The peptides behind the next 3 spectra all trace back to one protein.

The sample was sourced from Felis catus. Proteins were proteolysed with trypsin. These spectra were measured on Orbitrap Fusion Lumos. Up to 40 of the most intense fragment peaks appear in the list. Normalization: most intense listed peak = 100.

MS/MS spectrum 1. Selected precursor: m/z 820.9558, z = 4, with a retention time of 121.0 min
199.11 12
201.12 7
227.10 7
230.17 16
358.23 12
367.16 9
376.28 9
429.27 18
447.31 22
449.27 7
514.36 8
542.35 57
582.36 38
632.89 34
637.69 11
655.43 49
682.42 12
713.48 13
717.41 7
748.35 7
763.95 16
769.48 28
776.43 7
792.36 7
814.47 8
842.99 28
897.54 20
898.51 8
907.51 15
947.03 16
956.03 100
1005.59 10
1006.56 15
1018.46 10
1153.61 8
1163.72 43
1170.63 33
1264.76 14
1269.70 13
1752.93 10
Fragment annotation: 199.11: int(TP), 201.12: int(VT), 227.10: int(PE), 230.17: whole tag, 358.23: b1+, 376.28: y1+, 429.27: b2+, 447.31: y2+, 514.36: a3+, 542.35: b3+, 582.36: y6++, 632.89: y7++, 637.69: y13+++, 655.43: b4+, 682.42: y8++, 717.41: int(PFK(+229.16)D), 763.95: y9++, 769.48: b5+, 814.47: y10++, 842.99: y11++, 897.54: b6+, 907.51: y12++, 947.03: y13-H2O++, 956.03: y13++, 1006.56: y14++, 1153.61: b9-NH3+, 1163.72: y6+, 1170.63: b9+, 1264.76: y7+, 1269.70: b10+
Sequence: (+229.16)-QALLNQTGDVTPEGTYVTPFK(+229.16)DAK(+229.16) - secure

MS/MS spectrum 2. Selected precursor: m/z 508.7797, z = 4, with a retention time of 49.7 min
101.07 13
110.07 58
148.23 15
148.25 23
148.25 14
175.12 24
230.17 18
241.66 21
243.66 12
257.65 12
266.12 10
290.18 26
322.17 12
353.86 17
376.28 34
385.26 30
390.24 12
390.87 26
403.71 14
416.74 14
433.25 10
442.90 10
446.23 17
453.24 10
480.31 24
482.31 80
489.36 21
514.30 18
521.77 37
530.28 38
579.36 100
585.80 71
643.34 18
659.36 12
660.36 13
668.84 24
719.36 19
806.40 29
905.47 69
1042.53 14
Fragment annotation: 101.07: imm(Q), 110.07: imm(H), 175.12: y1+, 230.17: whole tag, 241.66: y4++, 257.65: b2++, 266.12: int(HQ), 290.18: y5++, 322.17: b3++, 385.26: y3+, 390.87: b7+++, 403.71: b4++, 453.24: b5++, 482.31: y4+, 514.30: b2+, 521.77: b6++, 579.36: y5+, 585.80: b7++, 643.34: b3+, 668.84: b9-H2O++, 806.40: b4+, 905.47: b5+, 1042.53: b6+
Sequence: (+229.16)-FHEYVHQPSVPPPLR - secure

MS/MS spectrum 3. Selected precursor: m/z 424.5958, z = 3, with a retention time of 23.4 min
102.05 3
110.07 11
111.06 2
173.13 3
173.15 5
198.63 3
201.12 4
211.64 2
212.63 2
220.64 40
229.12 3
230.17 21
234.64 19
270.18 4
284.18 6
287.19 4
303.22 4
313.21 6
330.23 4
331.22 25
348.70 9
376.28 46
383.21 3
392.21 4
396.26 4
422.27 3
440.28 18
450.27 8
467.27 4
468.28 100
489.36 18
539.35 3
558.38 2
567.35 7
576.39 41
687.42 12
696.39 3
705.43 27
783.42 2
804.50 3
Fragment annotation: 102.05: imm(E), 110.07: imm(H), 173.13: int(SL-CO), 201.12: int(SL), 229.12: int(VE), 230.17: whole tag, 234.64: b2++, 284.18: b3++, 303.22: a1+, 331.22: b1+, 348.70: b4++, 376.28: y1+, 383.21: b5-H2O++, 392.21: b5++, 440.28: a2+, 450.27: b2-H2O+, 468.28: b2+, 489.36: y2+, 539.35: a3+, 558.38: y3-H2O+, 567.35: b3+, 576.39: y3+, 687.42: y4-H2O+, 696.39: b4+, 705.43: y4+, 783.42: b5+, 804.50: y5+
Sequence: (+229.16)-THVESLK(+229.16) - secure

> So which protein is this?
Acyl-coenzyme A oxidase (ACOX3, A0ABI7Z2U2).

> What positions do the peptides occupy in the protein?
QALLNQTGDVTPEGTYVTPFKDAK (271-294), FHEYVHQPSVPPPLR (571-585), THVESLK (691-697).

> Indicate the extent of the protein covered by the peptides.
The protein has 700 residues and they cover 46 of them (7%).